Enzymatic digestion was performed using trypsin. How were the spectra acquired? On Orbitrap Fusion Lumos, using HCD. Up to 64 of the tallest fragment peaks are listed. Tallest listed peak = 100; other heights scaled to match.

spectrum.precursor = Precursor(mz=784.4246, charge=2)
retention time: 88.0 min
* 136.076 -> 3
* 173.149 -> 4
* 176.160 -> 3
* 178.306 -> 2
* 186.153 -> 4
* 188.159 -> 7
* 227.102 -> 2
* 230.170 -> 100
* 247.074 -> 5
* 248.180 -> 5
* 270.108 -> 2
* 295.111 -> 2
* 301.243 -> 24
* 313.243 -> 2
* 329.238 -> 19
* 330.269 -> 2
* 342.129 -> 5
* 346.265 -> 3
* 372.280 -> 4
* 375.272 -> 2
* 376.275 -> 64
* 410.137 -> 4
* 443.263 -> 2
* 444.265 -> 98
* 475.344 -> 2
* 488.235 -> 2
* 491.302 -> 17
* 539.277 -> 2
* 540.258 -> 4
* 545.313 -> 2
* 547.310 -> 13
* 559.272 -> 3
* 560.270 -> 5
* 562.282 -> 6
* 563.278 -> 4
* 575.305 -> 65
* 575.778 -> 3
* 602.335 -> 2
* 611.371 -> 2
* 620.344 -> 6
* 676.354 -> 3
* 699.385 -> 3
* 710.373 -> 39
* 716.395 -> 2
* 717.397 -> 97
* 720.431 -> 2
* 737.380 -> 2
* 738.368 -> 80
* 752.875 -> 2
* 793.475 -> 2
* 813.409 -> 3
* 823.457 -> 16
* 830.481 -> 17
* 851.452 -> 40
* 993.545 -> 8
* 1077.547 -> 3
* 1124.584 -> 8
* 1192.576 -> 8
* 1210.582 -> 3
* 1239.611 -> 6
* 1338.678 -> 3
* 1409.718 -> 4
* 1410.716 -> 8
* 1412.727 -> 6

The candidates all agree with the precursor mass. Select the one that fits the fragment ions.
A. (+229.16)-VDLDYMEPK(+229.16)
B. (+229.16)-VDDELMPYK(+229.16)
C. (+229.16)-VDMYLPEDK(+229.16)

Answer: C, (+229.16)-VDMYLPEDK(+229.16).

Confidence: 0.99
Identified fragments: 136.076 -> immonium Y; 227.102 -> internal PE; 230.170 -> tag ion; 247.074 -> internal DM; 295.111 -> internal MY; 301.243 -> a1+; 329.238 -> b1+; 342.129 -> internal PED; 376.275 -> y1+; 410.137 -> internal DMY; 444.265 -> b2+; 491.302 -> y2+; 547.310 -> a3+; 575.305 -> b3+; 602.335 -> y3-H2O+; 620.344 -> y3+; 699.385 -> y4-H2O+; 710.373 -> a4+; 717.397 -> y4+; 738.368 -> b4+; 823.457 -> a5+; 830.481 -> y5+; 851.452 -> b5+; 993.545 -> y6+; 1077.547 -> b7+; 1124.584 -> y7+; 1192.576 -> b8+; 1239.611 -> y8+